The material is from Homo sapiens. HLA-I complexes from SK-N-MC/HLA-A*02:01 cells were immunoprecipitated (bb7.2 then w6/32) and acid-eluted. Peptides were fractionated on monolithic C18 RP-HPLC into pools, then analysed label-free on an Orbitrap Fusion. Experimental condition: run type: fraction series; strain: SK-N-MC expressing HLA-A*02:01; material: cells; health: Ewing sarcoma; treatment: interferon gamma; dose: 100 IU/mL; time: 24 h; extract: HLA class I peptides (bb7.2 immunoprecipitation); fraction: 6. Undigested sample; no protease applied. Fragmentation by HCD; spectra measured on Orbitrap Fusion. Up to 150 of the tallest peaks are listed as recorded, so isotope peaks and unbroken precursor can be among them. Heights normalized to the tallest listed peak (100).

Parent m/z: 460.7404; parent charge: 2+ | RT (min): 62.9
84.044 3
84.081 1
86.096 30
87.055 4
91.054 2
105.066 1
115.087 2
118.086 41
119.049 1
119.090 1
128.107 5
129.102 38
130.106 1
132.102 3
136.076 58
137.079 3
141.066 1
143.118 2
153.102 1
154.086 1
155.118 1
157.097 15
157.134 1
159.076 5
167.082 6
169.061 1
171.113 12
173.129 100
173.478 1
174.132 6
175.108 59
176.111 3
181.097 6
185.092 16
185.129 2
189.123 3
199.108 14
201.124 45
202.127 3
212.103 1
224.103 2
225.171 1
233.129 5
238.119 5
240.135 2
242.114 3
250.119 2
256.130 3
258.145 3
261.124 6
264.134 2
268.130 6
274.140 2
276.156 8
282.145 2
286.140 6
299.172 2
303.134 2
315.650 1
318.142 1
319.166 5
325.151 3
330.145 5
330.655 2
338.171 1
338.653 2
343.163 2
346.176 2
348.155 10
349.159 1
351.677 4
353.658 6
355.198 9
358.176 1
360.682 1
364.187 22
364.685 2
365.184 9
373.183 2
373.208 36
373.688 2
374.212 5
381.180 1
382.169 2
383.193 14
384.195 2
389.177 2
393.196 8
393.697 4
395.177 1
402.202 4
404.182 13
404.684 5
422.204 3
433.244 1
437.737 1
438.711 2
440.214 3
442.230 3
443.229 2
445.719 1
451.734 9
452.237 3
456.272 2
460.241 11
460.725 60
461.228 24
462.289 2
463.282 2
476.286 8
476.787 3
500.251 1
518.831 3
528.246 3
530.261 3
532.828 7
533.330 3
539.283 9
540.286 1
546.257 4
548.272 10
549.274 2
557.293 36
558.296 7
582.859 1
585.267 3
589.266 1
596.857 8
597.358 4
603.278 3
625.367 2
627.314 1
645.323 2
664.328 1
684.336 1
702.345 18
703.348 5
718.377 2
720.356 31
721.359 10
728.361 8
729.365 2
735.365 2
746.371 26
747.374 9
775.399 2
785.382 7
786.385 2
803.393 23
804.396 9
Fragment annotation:
* 118.09 = y1 +V
* 175.11 = y2 +G
* 276.16 = y3 +T
* 373.21 = y4 +P
* 557.29 = y6 +PS
* 720.36 = y7 +Y
* 201.12 = b2 +SI
* 364.19 = b3 +Y
* 548.27 = b5 +PS
* 645.32 = b6 +P
* 746.37 = b7 +T
* 803.39 = b8 +G
* 157.10 = y2-H2O
* 258.15 = y3-H2O
* 355.20 = y4-H2O
* 442.23 = y5-H2O
* 539.28 = y6-H2O
* 702.35 = y7-H2O
* 346.18 = b3-H2O
* 530.26 = b5-H2O
* 627.31 = b6-H2O
* 728.36 = b7-H2O
* 785.38 = b8-H2O
* 173.13 = a2
* 718.38 = a7
* 775.40 = a8
* 451.73 = prec-H2O++
* 141.07 = internal-TG-H2O
* 159.08 = internal-TG
* 167.08 = internal-PS-H2O
* 171.11 = internal-PT-CO
* 181.10 = internal-PT-H2O
* 185.09 = internal-PS
* 199.11 = internal-PT
* 233.13 = internal-YP-CO
* 238.12 = internal-PTG-H2O
* 256.13 = internal-PTG
* 261.12 = internal-YP
* 264.13 = internal-PSP-H2O
* 268.13 = internal-SPT-H2O
* 282.15 = internal-PSP
* 286.14 = internal-SPT
* 330.15 = internal-YPS-H2O
* 343.16 = internal-SPTG
* 348.16 = internal-YPS
* 383.19 = internal-PSPT
* 440.21 = internal-PSPTG
* 86.10 = imm L/I
* 136.08 = imm Y
* 119.09 = y1 isotope
* 137.08 = imm Y isotope
* 174.13 = a2 isotope
* 176.11 = y2 isotope
* 202.13 = b2 isotope
* 349.16 = internal-YPS isotope
* 374.21 = y4 isotope
* 384.20 = internal-PSPT isotope
* 443.23 = y5-H2O isotope
* 452.24 = prec-H2O++ isotope
* 540.29 = y6-H2O isotope
* 549.27 = b5 isotope
* 558.30 = y6 isotope
* 703.35 = y7-H2O isotope
* 721.36 = y7 isotope
* 729.37 = b7-H2O isotope
* 747.37 = b7 isotope
* 786.39 = b8-H2O isotope
* 804.40 = b8 isotope
Match: SIYPSPTGV
Assignment confidence: 99%
Mods: none
Elemental formula: C42H65N9O14
Theoretical neutral mass: 919.4651 Da
Precursor mass error: +1.2 ppm
Share of listed intensity explained: 70%
Backbone bonds with an ion: 6 of 8
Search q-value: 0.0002
Neutral mass: 919.466 Da
Order not fixed by the main ion series: S1-I2, P4-S5